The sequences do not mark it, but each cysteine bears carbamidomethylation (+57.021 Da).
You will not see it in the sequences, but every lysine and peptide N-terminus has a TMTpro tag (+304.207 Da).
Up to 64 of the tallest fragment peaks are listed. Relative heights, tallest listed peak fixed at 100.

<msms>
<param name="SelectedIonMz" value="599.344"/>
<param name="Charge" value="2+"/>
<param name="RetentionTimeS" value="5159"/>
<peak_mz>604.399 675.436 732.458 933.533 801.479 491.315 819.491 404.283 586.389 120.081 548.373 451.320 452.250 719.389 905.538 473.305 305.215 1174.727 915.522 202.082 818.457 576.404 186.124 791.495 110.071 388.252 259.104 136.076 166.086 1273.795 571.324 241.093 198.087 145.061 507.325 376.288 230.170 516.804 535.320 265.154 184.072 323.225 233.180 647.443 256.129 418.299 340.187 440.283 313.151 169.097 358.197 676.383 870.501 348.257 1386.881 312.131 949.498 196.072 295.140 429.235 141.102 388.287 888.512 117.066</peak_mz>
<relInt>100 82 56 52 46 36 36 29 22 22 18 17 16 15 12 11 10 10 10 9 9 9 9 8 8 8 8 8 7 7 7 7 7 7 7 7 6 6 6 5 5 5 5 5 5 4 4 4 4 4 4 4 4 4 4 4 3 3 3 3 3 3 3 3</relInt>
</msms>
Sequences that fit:
#1 VSLAGSNVF [0.99]
Mods: only the fixed ones; Chemical formula: C48[13C]7H89N11[15N]2O16; Calculated mass: 1196.6726 Da; Matched intensity: 71%; Backbone bonds with an ion: 8 of 8; From protein: Trafficking protein particle complex subunit 11 (Trappc11, D3ZHI8); Position in protein: 569-577; Species: Rattus norvegicus
Assigned peaks:
- 166.086: y1
- 265.154: y2
- 404.283: b1
- 491.315: b2
- 604.399: b3
- 675.436: b4
- 732.458: b5
- 819.491: b6
- 933.533: b7
- 473.305: b2-H2O
- 586.389: b3-H2O
- 801.479: b6-H2O
- 915.522: b7-H2O
- 376.288: a1
- 576.404: a3
- 647.443: a4
- 791.495: a6
- 905.538: a7
- 117.066: int. GS-CO
- 145.061: int. GS
- 184.072: int. SN-H2O
- 202.082: int. SN
- 241.093: int. GSN-H2O
- 259.104: int. GSN
- 120.081: immonium F
- 305.215: cleaved tag

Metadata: The sample was sourced from Rattus norvegicus. Conditions of this sample: material: hippocampus; time: aged (70 weeks old at start); tmt mix: ethanol gavage and water gavage rats; fraction: 8. Peptides were produced with trypsin as the protease. Measurements were performed with Q Exactive HF as the instrument.